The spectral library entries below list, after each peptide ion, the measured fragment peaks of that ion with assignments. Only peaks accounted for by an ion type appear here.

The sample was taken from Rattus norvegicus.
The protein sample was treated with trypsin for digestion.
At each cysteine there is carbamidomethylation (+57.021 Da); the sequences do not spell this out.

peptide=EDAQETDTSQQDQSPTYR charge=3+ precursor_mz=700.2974
101.0713, 0.82 (immonium Q); 102.0553, 0.21 (a1); 136.0756, 0.15 (immonium Y); 175.1188, 0.54 (y1); 198.0872, 0.19 (internal SQ-H2O); 200.1027, 0.36 (internal AQ);
216.0977, 0.36 (internal SQ); 217.0817, 0.46 (a2); 227.0657, 0.35 (b2-H2O); 240.0972, 0.20 (internal QE-H2O); 244.0922, 0.20 (internal QD); 245.0763, 0.28 (b2);
258.1081, 0.21 (internal QE); 268.6444, 0.23 (y4 2+); 298.1031, 0.30 (b3-H2O); 315.1300, 0.26 (internal DAQ); 338.1817, 0.17 (y2); 426.1609, 0.20 (b4-H2O);
439.2291, 0.19 (y3); 519.2570, 0.17 (y4-NH3); 536.2819, 1.00 (y4); 555.2033, 0.18 (b5-H2O); 573.2136, 0.16 (b5); 623.3138, 0.92 (y5);
734.3467, 0.37 (y6-NH3); 751.3723, 0.77 (y6); 866.3995, 0.72 (y7); 977.4308, 0.17 (y8-NH3); 994.4564, 0.39 (y8)
Match probability: 99%

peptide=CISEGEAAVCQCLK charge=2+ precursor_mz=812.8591
129.1020, 0.06 (y1-H2O); 130.0859, 0.02 (y1-NH3); 133.0428, 0.23 (a1); 147.1125, 0.08 (y1); 187.0707, 0.04 (internal EG); 217.0815, 0.04 (internal SE);
246.1264, 1.00 (a2); 258.1077, 0.05 (internal GEA); 274.1211, 0.17 (b2); 289.0951, 0.09 (internal CQ); 343.1425, 0.06 (b3-H2O); 361.1529, 0.08 (b3);
420.2263, 0.08 (y3); 449.1260, 0.05 (internal CQC); 531.2587, 0.04 (y4-NH3); 548.2842, 0.05 (y4); 708.3152, 0.20 (y5); 807.3810, 0.06 (y6);
878.4198, 0.08 (y7); 949.4547, 0.11 (y8); 1135.5220, 0.07 (y10); 1351.5898, 0.09 (y12)
Match probability: 99%

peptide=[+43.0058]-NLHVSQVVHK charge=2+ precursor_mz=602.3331
101.0711, 0.20 (immonium Q); 110.0714, 1.00 (immonium H); 129.1020, 0.11 (y1-H2O); 130.0861, 0.07 (y1-NH3); 147.1125, 0.08 (y1); 158.0556, 0.19 (b1);
209.1393, 0.05 (internal HV-CO); 237.1339, 0.16 (internal HV); 251.1492, 0.05 (internal LH); 266.1606, 0.14 (y2-H2O); 284.1711, 0.22 (y2); 315.1652, 0.05 (internal VSQ);
383.2386, 0.05 (y3); 408.1974, 0.14 (b3); 414.2336, 0.05 (internal VSQV); 467.2665, 0.07 (y8 2+); 507.2653, 0.06 (b4); 697.3975, 0.11 (y6);
796.4659, 0.07 (y7); 821.4211, 0.07 (b7)
Match probability: 90%